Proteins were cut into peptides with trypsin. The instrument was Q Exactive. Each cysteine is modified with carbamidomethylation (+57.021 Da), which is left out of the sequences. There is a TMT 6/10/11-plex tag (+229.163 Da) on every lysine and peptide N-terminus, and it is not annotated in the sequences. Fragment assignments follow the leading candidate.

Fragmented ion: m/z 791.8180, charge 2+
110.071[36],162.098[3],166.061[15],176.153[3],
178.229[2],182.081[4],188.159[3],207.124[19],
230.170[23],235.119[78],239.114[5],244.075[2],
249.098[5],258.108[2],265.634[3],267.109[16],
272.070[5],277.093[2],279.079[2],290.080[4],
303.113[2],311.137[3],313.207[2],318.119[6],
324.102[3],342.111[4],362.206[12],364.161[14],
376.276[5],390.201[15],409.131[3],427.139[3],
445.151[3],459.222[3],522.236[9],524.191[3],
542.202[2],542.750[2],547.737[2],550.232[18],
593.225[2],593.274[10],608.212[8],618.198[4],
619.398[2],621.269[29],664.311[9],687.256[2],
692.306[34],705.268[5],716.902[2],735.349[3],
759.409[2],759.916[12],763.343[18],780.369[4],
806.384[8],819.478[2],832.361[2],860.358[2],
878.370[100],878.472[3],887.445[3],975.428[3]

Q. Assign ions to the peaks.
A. y1+ 182.081; y2+ 342.111; y4+ 608.212; y5+ 705.268; b1+ 390.201; b2+ 550.232; b3+ 621.269; b4+ 692.306; b5+ 763.343; b6+ 878.370; b7+ 975.428; y2-H2O+ 324.102; y5-H2O+ 687.256; b6-H2O+ 860.358; b8-H2O++ 547.737; a1+ 362.206; a2+ 522.236; a3+ 593.274; a4+ 664.311; a5+ 735.349; internal-PH-CO 207.124; internal-PH 235.119; internal-HE-CO 239.114; internal-HE-H2O 249.098; internal-AAD 258.108; internal-HE 267.109; internal-EC-H2O 272.070; internal-EC 290.080; internal-CAA 303.113; internal-PHE 364.161; internal-HEC-H2O 409.131; internal-HEC 427.139; internal-PHEC 524.191; immonium H 110.071; whole tag 230.170

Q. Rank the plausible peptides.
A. {"CCAAADPHECY": "secure"}

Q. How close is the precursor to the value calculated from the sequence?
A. Error in ppm: +0.1 (calculated m/z 791.8179).